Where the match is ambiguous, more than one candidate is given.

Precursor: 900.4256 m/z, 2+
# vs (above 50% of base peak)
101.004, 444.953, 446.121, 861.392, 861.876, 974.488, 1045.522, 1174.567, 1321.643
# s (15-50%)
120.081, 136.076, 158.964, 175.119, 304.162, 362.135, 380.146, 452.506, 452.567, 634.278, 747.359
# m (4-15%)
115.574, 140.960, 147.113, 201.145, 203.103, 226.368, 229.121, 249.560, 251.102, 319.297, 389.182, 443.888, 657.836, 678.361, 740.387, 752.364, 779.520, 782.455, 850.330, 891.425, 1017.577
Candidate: YSEVFEAINITNN[Deamidated]ER
ID confidence: 85%
Close rivals: YSEVFEAINITN[Deamidated]NER (15%)
Formula: C78H118N20O29
Monoisotopic mass: 1798.8374 Da
Error: -0.4 ppm
Intensity explained: 53%
Bonds covered: 11 of 14
Protein's organism: Homo sapiens
Order not fixed by the main ion series: Y1-S2, T11-N13
Assigned peaks for the first candidate: 175.119 y1, 304.162 y2, 634.278 y5, 747.359 y6, 861.392 y7, 974.488 y8, 1045.522 y9, 1174.567 y10, 1321.643 y11, 251.102 b2, 380.146 b3, 362.135 b3-H2O, 891.425 parent-H2O^2, 120.081 Imm-F, 136.076 Imm-Y

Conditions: This sample is of Homo sapiens origin. Sample conditions: extract: multidrug inhibitor bead kinase enrichment; method: 2 m monolithic silica-C18 column, Q Exactive. Protease for the digest: trypsin. These are HCD spectra.